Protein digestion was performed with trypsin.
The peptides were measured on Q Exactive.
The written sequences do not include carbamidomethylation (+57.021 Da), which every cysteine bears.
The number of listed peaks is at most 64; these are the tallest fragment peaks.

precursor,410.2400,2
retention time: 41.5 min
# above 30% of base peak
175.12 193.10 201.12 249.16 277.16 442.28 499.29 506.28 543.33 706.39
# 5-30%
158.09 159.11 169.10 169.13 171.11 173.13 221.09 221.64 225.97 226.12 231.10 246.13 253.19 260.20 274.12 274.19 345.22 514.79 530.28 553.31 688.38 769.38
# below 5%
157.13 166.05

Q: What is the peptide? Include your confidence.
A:
1. LYTPAVR 99%

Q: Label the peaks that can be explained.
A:
175.12	y1
274.19	y2
345.22	y3
442.28	y4
221.64	y4^2+
543.33	y5
706.39	y6
277.16	b2
158.09	y1-NH3
688.38	y6-H2O
249.16	a2
169.10	internal PA
171.11	internal AV

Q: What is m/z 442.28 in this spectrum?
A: m/z 442.28 corresponds to y4, i.e. the last 4 residues (PAVR), charge 1+.